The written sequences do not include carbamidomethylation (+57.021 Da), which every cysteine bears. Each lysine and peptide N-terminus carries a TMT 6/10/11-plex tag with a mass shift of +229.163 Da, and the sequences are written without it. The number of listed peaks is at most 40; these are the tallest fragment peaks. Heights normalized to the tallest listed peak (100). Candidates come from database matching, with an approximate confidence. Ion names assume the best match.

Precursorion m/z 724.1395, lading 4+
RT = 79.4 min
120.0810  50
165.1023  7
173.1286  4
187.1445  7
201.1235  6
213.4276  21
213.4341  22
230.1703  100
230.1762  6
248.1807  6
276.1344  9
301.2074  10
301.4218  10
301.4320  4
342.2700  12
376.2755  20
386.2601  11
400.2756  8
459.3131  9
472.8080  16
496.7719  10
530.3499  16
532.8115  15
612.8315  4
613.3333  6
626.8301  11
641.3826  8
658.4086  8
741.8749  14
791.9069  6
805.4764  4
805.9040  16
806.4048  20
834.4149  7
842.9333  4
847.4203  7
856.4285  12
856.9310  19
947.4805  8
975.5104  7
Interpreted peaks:
230.1703 → cleaved tag
120.0810 → immonium F
806.4048 → b12²⁺ iso1
376.2755 → y1
856.9310 → b13²⁺ iso1
805.9040 → b12²⁺
530.3499 → y3-CH4SO
741.8749 → b11²⁺
856.4285 → b13²⁺
626.8301 → b9²⁺
496.7719 → b7²⁺
301.2074 → b1
459.3131 → y2-CH4SO
658.4086 → y4-CH4SO
400.2756 → b2
947.4805 → b15-H2O²⁺
975.5104 → b7-NH3
847.4203 → b13-H2O²⁺
805.4764 → y5-CH4SO
Peptide matches:
#1 AVTGYRDPYTEQTISLFQAM[Oxidation]K, 90%
Molecular formula: C124[13C]8H207N29[15N]2O39S; Precursor error: +6.6 ppm; Bond coverage: 8 of 20; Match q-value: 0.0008; Protein's organism: Mus musculus; Measured neutral mass: 2892.529 Da

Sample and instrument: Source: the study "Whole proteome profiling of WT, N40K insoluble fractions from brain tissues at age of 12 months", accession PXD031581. Sample source (organism): Mus musculus. Recorded for this sample: run type: fraction series; material: hippocampus; time: 12 months of age; extract: RIPA-insoluble fraction (8 M urea, 2% SDS); tmt mix: wild type and N40K transgenic; fraction: 25. The protease used was trypsin. The spectra come from Q Exactive HF, and fragmentation was by HCD.